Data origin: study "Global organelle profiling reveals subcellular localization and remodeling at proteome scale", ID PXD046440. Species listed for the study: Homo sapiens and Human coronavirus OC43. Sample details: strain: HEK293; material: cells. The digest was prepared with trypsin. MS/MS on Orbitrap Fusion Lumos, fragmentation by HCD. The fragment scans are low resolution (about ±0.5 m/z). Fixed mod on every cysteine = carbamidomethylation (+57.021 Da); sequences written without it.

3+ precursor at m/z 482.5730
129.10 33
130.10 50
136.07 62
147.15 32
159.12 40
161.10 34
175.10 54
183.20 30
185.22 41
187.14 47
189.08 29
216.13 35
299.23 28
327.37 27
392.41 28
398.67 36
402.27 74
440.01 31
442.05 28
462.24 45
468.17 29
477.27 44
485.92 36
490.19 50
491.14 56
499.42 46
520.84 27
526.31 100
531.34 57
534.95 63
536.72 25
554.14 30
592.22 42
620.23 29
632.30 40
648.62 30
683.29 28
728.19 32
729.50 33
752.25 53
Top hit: GMVSTSSLEELHR
Estimated probability: 0.99
PTMs: none; Chemical formula: C59H100N18O22S; Monoisotopic mass: 1444.6980 Da; Precursor error: -0.6 ppm; Explained intensity: 20%; Bonds covered: 8 of 12; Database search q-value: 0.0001; Source protein: MLX-interacting protein (MLXIP, Q9HAP2); Location: 850-862
Fragment assignments:
129.10 33 n/a
130.10 50 n/a
136.07 62 n/a
147.15 32 n/a
159.12 40 n/a
161.10 34 a2
175.10 54 y1
183.20 30 n/a
185.22 41 n/a
187.14 47 n/a
189.08 29 b2
216.13 35 n/a
299.23 28 n/a
327.37 27 n/a
392.41 28 n/a
398.67 36 y6++
402.27 74 n/a
440.01 31 n/a
442.05 28 y7++
462.24 45 n/a
468.17 29 n/a
477.27 44 n/a
485.92 36 y8++
490.19 50 n/a
491.14 56 n/a
499.42 46 n/a
520.84 27 n/a
526.31 100 n/a
531.34 57 n/a
534.95 63 n/a
536.72 25 y9++
554.14 30 y4
592.22 42 n/a
620.23 29 y11-H2O++
632.30 40 n/a
648.62 30 n/a
683.29 28 y5
728.19 32 n/a
729.50 33 n/a
752.25 53 n/a